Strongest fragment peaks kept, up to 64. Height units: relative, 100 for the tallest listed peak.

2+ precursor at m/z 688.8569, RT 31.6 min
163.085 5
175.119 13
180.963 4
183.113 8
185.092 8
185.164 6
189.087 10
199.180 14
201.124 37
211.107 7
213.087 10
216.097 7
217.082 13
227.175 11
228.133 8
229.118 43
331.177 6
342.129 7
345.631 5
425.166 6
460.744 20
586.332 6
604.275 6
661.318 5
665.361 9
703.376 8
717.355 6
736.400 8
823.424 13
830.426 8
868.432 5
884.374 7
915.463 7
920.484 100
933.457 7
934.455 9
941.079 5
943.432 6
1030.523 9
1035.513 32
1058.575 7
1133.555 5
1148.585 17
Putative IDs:
* EVIDPSATIEFR (0.99)
Mods: none
Chemical formula: C61H97N15O21
Precursor error: +0.7 ppm
Bonds covered: 7 of 11
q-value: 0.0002
Observed mass: 1375.699 Da
Fragment matches:
163.085 5 ?
175.119 13 y1
180.963 4 ?
183.113 8 ?
185.092 8 internal-PS
185.164 6 ?
189.087 10 ?
199.180 14 ?
201.124 37 a2
211.107 7 b2-H2O
213.087 10 internal-DP
216.097 7 ?
217.082 13 ?
227.175 11 ?
228.133 8 ?
229.118 43 b2
331.177 6 ?
342.129 7 ?
345.631 5 ?
425.166 6 ?
460.744 20 y8 2+
586.332 6 ?
604.275 6 ?
661.318 5 ?
665.361 9 y5
703.376 8 ?
717.355 6 ?
736.400 8 y6
823.424 13 y7
830.426 8 ?
868.432 5 ?
884.374 7 ?
915.463 7 ?
920.484 100 y8
933.457 7 ?
934.455 9 ?
941.079 5 ?
943.432 6 ?
1030.523 9 ?
1035.513 32 y9
1058.575 7 ?
1133.555 5 ?
1148.585 17 y10

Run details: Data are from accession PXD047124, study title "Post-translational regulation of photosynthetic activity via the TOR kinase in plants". Sample species: Nicotiana benthamiana. The proteins had been digested by trypsin. Tandem mass spectra were obtained on Q Exactive by means of HCD fragmentation.